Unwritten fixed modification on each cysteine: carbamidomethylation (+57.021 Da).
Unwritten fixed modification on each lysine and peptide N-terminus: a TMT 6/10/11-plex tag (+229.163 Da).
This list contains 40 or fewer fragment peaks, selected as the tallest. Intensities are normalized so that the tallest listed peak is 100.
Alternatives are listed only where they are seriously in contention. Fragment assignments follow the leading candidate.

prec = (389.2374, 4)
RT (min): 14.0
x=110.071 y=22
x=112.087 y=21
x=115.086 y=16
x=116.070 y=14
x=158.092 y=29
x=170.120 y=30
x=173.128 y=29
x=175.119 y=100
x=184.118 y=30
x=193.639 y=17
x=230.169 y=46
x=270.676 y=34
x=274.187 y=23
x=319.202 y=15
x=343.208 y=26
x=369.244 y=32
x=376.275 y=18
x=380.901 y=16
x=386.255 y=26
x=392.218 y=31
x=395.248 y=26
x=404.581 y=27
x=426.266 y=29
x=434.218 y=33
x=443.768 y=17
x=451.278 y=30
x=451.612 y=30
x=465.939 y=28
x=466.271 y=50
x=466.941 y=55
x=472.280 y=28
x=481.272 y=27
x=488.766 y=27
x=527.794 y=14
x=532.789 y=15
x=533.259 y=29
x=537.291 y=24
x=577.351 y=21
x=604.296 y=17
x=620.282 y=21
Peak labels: 112.087 R-NH3 immonium | 158.092 y1-NH3 | 175.119 y1 | 193.639 b1++ | 230.169 whole tag | 343.208 y3 | 380.901 b6+++ | 386.255 y5++ | 392.218 b5++ | 404.581 b7+++ | 443.768 y6++ | 472.280 y7++ | 527.794 y8-NH3++
Top candidate: RPQGDKAPAR, 99%
Modifications: only the fixed ones
Chemical formula: C61[13C]8H118N20[15N]2O18
Monoisotopic mass: 1552.9204 Da
Intensity explained: 35%
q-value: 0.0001
Neutral mass: 1552.920 Da

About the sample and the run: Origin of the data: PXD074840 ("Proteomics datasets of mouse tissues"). Species sampled: Mus musculus. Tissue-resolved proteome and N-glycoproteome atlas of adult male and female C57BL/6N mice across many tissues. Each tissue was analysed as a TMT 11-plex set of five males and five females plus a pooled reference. Experimental condition: strain: C57BL/6N; sex: male and female mixed in TMT set. Digestion of the proteins employed trypsin. Mass spectrometer Orbitrap Exploris 240, fragmentation HCD.